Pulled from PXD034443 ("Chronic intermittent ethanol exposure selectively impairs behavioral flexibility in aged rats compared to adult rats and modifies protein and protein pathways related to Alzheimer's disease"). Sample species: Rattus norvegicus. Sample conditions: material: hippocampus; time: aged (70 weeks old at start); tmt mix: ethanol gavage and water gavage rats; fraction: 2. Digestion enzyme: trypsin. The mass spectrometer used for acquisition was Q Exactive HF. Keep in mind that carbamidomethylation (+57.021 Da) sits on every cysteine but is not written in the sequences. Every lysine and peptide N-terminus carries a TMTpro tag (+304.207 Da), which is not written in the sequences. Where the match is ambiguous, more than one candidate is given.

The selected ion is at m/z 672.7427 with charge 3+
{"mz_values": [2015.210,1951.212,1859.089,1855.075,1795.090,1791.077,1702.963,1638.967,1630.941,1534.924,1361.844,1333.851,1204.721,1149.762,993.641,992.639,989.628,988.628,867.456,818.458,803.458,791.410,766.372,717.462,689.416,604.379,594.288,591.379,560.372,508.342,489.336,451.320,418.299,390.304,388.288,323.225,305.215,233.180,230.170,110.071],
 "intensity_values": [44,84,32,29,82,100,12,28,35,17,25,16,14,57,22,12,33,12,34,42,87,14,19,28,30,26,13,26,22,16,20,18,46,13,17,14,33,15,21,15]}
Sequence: LWLKPDM(ox)GK (secure, 99%)
Molecular formula: C75[13C]21H157N15[15N]6O22S
Monoisotopic mass: 2015.2059 Da
Mass error: +0.2 ppm
Intensity explained: 36%
Backbone bonds with an ion: 7 of 8
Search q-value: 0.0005
Protein: Rabphilin-3A (Rph3a, P47709)
Position in protein: 582-590
Observed mass: 2015.206 Da
Order taken from the database: P5-D6
Peak annotations:
305.215: intact tag
390.304: a1
418.299: b1
451.320: y1
508.342: y2
591.379: y3-CH4SO
604.379: b2
717.462: b3
803.458: y5-CH4SO
867.456: y5
1149.762: b4
1333.851: a6
1361.844: b6
1534.924: y8-CH4SO